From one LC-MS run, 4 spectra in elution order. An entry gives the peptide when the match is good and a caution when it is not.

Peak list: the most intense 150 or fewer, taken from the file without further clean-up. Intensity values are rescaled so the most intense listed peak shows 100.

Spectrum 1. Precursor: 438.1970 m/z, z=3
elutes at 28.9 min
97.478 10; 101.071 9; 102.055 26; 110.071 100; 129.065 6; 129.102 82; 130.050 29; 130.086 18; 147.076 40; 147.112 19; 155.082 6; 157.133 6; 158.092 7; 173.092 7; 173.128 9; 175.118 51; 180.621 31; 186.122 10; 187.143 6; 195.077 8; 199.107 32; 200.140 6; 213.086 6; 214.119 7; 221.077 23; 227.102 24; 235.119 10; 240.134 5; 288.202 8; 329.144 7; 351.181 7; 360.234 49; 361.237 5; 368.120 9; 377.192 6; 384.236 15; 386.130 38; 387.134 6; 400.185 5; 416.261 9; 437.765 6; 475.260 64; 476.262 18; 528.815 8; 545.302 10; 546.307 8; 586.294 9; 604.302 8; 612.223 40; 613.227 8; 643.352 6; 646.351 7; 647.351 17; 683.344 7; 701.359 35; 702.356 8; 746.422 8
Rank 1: C[Methylthio]VHPEPEN[Deamidated]GKR
Confidence in the match: confident
Chemical formula: C53H85N17O18S2; Calculated mass: 1311.5700 Da; Cleavages seen: 6 of 10; Observed mass: 1311.569 Da; Stretches of unproven order: C1-H3, P4-E5, G9-K10
Fragment annotation:
175.12,y1
360.23,y3
180.62,y3^2
475.26,y4
604.30,y5
701.36,y6
351.18,y6^2
386.13,b3
612.22,b5
158.09,y1-17
586.29,y5-18
683.34,y6-18
368.12,b3-18
221.08,a2
186.12,int(GK)
199.11,int(PE-28)
227.10,int(PE)
235.12,int(HP)
102.06,Imm-E
110.07,Imm-H
361.24,y3 13C
387.13,b3 13C
476.26,y4 13C
613.23,b5 13C

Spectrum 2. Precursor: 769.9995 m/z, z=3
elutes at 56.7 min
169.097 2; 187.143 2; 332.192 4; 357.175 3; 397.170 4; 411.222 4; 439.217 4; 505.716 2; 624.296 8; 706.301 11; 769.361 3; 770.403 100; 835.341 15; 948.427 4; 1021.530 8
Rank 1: QIDGASSPSSNEDALESDNNEK at M+1
Confidence in the match: tentative
Observed mass: 2306.977 Da (M+1 peak)
Fragment annotation:
706.30,y6
835.34,y7
948.43,y8
357.18,b3
397.17,b4-17

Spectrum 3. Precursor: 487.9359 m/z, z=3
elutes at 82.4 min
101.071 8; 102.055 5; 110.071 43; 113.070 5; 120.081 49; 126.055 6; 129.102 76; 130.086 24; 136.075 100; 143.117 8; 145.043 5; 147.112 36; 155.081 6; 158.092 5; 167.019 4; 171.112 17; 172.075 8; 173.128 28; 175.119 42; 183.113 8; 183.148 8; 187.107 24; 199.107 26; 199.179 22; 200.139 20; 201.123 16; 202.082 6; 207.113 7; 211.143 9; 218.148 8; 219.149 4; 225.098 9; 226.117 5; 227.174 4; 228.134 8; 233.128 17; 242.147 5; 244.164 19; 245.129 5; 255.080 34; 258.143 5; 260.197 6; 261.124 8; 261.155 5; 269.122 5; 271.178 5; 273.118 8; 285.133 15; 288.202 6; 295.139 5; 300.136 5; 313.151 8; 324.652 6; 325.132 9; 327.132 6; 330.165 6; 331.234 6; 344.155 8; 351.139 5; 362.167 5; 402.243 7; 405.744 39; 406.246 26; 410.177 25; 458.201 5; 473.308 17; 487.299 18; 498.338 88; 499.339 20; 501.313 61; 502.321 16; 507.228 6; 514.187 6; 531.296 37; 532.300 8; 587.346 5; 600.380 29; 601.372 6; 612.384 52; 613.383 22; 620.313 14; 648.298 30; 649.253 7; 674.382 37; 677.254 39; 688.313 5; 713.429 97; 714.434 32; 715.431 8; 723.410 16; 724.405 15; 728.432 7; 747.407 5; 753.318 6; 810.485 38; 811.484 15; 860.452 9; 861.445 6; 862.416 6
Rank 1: SHNAPLNQVVNLR
Confidence in the match: confident
Chemical formula: C62H104N22O19; Calculated mass: 1460.7848 Da; Cleavages seen: 10 of 12; Observed mass: 1460.786 Da; Peptide ends: one end was not made by the enzyme; Stretches of unproven order: S1-H2, N3-A4
Fragment annotation:
175.12,y1
288.20,y2
402.24,y3
501.31,y4
600.38,y5
728.43,y6
225.10,b2
410.18,b4
507.23,b5
620.31,b6
862.42,b8
158.09,y1-17
271.18,y2-17
101.07,Imm-Q
110.07,Imm-H

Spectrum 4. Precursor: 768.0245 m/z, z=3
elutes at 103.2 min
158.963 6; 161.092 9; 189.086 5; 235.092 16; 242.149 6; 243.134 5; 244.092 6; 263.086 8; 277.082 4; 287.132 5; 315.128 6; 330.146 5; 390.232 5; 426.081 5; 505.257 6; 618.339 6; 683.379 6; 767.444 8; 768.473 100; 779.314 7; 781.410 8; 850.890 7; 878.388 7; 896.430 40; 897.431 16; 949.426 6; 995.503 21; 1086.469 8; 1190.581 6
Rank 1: TSN[Deamidated]GAAVVTDVAQHAVSDSDNNK at M+1
Confidence in the match: tentative
Other contenders: TSNGAAVVTDVAQ[Deamidated]HAVSDSDNNK at M+1 (doubtful)
Observed mass: 2301.052 Da (M+1 peak)
Fragment annotation for the leading candidate:
779.31,y7
878.39,y8
949.43,y9
1086.47,y10
189.09,b2
161.09,a2

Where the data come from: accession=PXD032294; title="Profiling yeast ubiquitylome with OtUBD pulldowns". Sampled organism(s): Saccharomyces cerevisiae. Experimental condition: material: whole cell lysate, affinity pulldown eluate; medium: YPD; time: mid-exponential phase. Proteolytic enzyme: trypsin. Which instrument? Q Exactive.